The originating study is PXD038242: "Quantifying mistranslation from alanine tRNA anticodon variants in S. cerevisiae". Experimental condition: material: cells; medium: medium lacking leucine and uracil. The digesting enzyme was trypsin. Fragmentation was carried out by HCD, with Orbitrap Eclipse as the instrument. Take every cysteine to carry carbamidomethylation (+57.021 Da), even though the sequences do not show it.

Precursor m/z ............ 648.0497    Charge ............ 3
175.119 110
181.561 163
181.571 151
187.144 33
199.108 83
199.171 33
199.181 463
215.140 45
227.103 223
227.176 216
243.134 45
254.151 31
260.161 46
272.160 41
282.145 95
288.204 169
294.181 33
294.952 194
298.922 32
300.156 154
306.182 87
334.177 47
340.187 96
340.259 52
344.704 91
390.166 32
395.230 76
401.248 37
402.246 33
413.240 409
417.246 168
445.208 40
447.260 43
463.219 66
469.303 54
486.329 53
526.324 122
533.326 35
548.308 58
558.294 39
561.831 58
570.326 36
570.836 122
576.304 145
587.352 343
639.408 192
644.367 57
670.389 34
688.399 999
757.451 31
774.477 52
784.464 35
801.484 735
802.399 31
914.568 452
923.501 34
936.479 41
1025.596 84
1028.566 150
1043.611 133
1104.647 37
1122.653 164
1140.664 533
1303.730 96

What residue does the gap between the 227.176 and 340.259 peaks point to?
Subtraction gives 113.083, which matches the residue mass of leucine or isoleucine (L/I) (113.084).

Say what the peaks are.
175.12,y1+ +R
288.20,y2+ +L
417.25,y3+ +E
587.35,y4+ +K[Acetyl]
294.18,y4++
688.40,y5+ +T
344.70,y5++
801.48,y6+ +L
401.25,y6++
914.57,y7+ +L
1043.61,y8+ +E
1140.66,y9+ +P
570.84,y9++
1303.73,y10+ +Y
227.18,b2+ +II
340.26,b3+ +L
469.30,b4+ +E
639.41,b5+ +K[Acetyl]
1028.57,b8+ +YPE
570.33,y4-NH3+
670.39,y5-H2O+
1025.60,y8-H2O+
1122.65,y9-H2O+
561.83,y9-H2O++
784.46,b6-H2O+
199.18,a2+
187.14,LT-CO internal
199.11,PE-CO internal
215.14,LT internal
227.10,PE internal
243.13,LE internal
254.15,TK[Acetyl]-H2O internal
272.16,TK[Acetyl] internal
282.15,EK[Acetyl]-H2O internal
300.16,EK[Acetyl] internal
306.18,K[Acetyl]Y-CO internal
334.18,K[Acetyl]Y internal
340.19,PEL internal
390.17,YPE internal
395.23,LEK[Acetyl]-H2O internal
413.24,LEK[Acetyl] internal
445.21,EK[Acetyl]Y-H2O internal
463.22,EK[Acetyl]Y internal
526.32,ILEK[Acetyl] internal
576.30,LEK[Acetyl]Y internal

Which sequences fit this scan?
IILEK[Acetyl]YPELLTK[Acetyl]ELR
Match probability: 0.90

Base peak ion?
m/z 688.399 is y5+: the last 5 residues (TKELR), charge 1+.

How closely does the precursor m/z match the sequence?
The mass error is +4.4 ppm, as the calculated m/z is 648.0468.

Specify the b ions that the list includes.
b2, b3, b4, b5 and b8.

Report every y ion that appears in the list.
y1, y2, y3, y4, y5, y6, y7, y8, y9 and y10.